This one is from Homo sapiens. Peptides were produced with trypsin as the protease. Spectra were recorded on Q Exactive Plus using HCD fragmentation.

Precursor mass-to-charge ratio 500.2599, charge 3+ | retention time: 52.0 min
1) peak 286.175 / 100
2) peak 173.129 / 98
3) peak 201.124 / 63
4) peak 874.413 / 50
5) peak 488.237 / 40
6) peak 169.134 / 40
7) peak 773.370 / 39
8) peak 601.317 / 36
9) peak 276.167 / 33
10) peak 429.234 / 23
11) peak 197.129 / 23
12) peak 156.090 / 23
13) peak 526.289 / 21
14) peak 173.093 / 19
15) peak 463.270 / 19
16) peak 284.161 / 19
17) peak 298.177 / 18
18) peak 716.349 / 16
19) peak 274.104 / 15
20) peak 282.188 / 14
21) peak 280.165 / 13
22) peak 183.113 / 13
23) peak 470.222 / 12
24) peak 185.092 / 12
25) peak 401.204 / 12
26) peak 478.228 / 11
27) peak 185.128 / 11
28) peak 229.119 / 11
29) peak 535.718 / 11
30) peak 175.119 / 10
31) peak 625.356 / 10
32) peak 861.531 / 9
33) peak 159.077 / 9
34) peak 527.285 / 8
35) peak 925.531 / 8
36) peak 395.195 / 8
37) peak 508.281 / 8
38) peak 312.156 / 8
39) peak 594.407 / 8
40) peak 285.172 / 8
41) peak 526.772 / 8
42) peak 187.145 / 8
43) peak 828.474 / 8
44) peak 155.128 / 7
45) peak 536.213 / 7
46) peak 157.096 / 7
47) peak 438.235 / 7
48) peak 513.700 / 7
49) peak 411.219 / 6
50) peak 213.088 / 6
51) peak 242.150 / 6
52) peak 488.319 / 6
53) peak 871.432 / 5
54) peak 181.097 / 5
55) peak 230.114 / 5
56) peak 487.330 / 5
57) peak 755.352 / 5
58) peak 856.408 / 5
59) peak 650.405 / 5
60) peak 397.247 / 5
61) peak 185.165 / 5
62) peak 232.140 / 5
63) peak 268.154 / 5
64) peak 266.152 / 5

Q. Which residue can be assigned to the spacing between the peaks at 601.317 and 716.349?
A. A difference of 115.032 is observed; it matches aspartate (D), residue mass 115.027.

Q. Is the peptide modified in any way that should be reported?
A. Yes, it carries a heavy SILAC label on R14.

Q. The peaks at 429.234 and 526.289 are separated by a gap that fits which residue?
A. The gap equals 97.055 and corresponds to proline (P), which has a residue mass of 97.053.

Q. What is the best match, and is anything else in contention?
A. TVLDPVTGDLSDTR[+10.0083] (0.99)

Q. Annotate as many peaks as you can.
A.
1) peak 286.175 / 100 y2
2) peak 173.129 / 98 a2
3) peak 201.124 / 63 b2
4) peak 874.413 / 50 y8
5) peak 488.237 / 40 y4
6) peak 169.134 / 40 PV-CO internal
7) peak 773.370 / 39 y7
8) peak 601.317 / 36 y5
9) peak 276.167 / 33 none
10) peak 429.234 / 23 b4
11) peak 197.129 / 23 PV internal
12) peak 156.090 / 23 none
13) peak 526.289 / 21 b5
14) peak 173.093 / 19 none
15) peak 463.270 / 19 none
16) peak 284.161 / 19 none
17) peak 298.177 / 18 PVT internal
18) peak 716.349 / 16 y6
19) peak 274.104 / 15 TGD internal
20) peak 282.188 / 14 none
21) peak 280.165 / 13 PVT-H2O internal
22) peak 183.113 / 13 b2-H2O
23) peak 470.222 / 12 y4-H2O
24) peak 185.092 / 12 DP-CO internal
25) peak 401.204 / 12 y3
26) peak 478.228 / 11 none
27) peak 185.128 / 11 y1
28) peak 229.119 / 11 LD internal
29) peak 535.718 / 11 none
30) peak 175.119 / 10 none
31) peak 625.356 / 10 b6
32) peak 861.531 / 9 none
33) peak 159.077 / 9 TG internal
34) peak 527.285 / 8 none
35) peak 925.531 / 8 none
36) peak 395.195 / 8 none
37) peak 508.281 / 8 b5-H2O
38) peak 312.156 / 8 DPV internal
39) peak 594.407 / 8 none
40) peak 285.172 / 8 none
41) peak 526.772 / 8 y10-H2O++
42) peak 187.145 / 8 none
43) peak 828.474 / 8 none
44) peak 155.128 / 7 none
45) peak 536.213 / 7 none
46) peak 157.096 / 7 none
47) peak 438.235 / 7 none
48) peak 513.700 / 7 none
49) peak 411.219 / 6 b4-H2O
50) peak 213.088 / 6 DP internal
51) peak 242.150 / 6 none
52) peak 488.319 / 6 none
53) peak 871.432 / 5 none
54) peak 181.097 / 5 none
55) peak 230.114 / 5 none
56) peak 487.330 / 5 none
57) peak 755.352 / 5 y7-H2O
58) peak 856.408 / 5 y8-H2O
59) peak 650.405 / 5 none
60) peak 397.247 / 5 none
61) peak 185.165 / 5 none
62) peak 232.140 / 5 none
63) peak 268.154 / 5 none
64) peak 266.152 / 5 none

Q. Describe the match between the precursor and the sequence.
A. Since the calculated m/z is 500.2590, the error works out to +1.9 ppm.